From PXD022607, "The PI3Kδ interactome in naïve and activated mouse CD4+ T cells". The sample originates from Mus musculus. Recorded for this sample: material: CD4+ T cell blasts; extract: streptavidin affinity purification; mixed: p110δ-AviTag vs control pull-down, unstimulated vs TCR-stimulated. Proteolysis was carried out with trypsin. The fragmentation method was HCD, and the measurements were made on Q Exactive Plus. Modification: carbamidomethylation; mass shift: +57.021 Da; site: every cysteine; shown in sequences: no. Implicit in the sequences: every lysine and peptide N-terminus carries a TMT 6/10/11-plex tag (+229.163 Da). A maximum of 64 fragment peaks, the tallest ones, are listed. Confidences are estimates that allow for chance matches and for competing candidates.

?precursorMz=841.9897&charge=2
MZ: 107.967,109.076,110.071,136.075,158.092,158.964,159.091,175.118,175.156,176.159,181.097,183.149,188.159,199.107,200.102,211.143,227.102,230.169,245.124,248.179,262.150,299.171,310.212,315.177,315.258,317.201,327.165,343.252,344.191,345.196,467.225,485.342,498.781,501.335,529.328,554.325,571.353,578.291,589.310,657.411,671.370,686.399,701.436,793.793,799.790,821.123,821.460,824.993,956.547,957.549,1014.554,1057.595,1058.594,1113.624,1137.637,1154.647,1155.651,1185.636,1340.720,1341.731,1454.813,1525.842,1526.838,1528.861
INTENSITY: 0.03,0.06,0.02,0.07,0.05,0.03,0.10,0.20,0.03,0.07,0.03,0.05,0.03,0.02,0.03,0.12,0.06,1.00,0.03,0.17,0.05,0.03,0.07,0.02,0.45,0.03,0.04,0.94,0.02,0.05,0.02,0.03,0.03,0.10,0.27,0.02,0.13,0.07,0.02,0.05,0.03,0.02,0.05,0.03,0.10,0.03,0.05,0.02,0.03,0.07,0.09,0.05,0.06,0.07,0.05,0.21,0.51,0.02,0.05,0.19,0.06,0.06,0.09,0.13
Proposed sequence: LWPTGASAVPLVSR - 0.99
Monoisotopic mass: 1681.9718 Da | Precursor mass error: -4.1 ppm | Share of listed intensity explained: 61% | Bonds covered: 7 of 13 | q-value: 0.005 | From protein: Receptor-interacting serine/threonine-protein kinase 3 (Ripk3, Q9QZL0) | Location: 6-19 | Taxon: Mus musculus | Order not shown by the fragments: G5-V9, P10-V12
Peak assignments: y1 (175.118); y2 (262.150); y5 (571.353); y10 (956.547); y11 (1057.595); y12 (1154.647); y13 (1340.720); b1 (343.252); b2 (529.328); y1-NH3 (158.092); y2-NH3 (245.124); y3-NH3 (344.191); y5-NH3 (554.325); a1 (315.258); a2 (501.335); PT-H2O internal (181.097); PL-CO internal (183.149); PT internal (199.107); PL internal (211.143); VPL internal (310.212); PTGA internal (327.165); immonium W (159.091); intact tag (230.169); y11 isotope (1058.594)